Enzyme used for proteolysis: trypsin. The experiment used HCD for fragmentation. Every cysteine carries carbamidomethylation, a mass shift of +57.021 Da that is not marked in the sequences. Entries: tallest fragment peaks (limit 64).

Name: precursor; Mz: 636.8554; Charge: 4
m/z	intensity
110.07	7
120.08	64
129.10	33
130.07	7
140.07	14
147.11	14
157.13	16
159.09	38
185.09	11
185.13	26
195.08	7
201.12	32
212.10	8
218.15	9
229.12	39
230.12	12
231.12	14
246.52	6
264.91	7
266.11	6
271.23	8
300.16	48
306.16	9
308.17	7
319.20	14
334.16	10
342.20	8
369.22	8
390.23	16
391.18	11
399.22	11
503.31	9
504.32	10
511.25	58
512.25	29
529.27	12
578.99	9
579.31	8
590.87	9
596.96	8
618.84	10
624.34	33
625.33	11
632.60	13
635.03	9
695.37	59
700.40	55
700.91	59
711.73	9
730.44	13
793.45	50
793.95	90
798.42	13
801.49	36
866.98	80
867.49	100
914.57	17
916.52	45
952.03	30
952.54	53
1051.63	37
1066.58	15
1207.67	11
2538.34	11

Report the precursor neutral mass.
2543.392 Da = 4 × (m/z − 1.00728).

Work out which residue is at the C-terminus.
It is lysine (K).

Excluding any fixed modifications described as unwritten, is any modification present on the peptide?
No.

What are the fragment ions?
147.11,y1 +K
218.15,y2 +A
319.20,y3 +T
390.23,y4 +A
503.31,y5 +L
730.44,y7 +NL
801.49,y8 +A
914.57,y9 +I
1051.63,y10 +H
700.40,y13 2+ +GYK
793.45,y14 2+ +W
866.98,y15 2+ +F
916.52,y16 2+ +V
952.03,y17 2+ +A
635.03,y17 3+
230.12,b2 +QT
529.27,b5 +ALD
129.10,y1-H2O
201.12,y2-NH3
212.10,b2-H2O
511.25,b5-H2O
624.34,b6-H2O
625.33,b6-NH3
695.37,b7-H2O
632.60,precursor-NH3 4+
157.13,internal-AL-CO
185.13,internal-AL
229.12,internal-LD
300.16,internal-ALD
306.16,internal-FW-CO
334.16,internal-FW
342.20,internal-LDI
391.18,internal-FWG
399.22,internal-DIAV
110.07,immonium H
120.08,immonium F
159.09,immonium W
793.95,y14 2+ 13C
867.49,y15 2+ 13C

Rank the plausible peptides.
QTALDIAVFWGYKHIANLLATAK
Certainty: 0.99

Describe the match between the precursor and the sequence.
The computed m/z is 636.8548; the error is therefore +1.0 ppm.

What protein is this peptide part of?
NAD-capped RNA hydrolase NUDT12 (NUDT12, Q9BQG2), residues 80 to 102.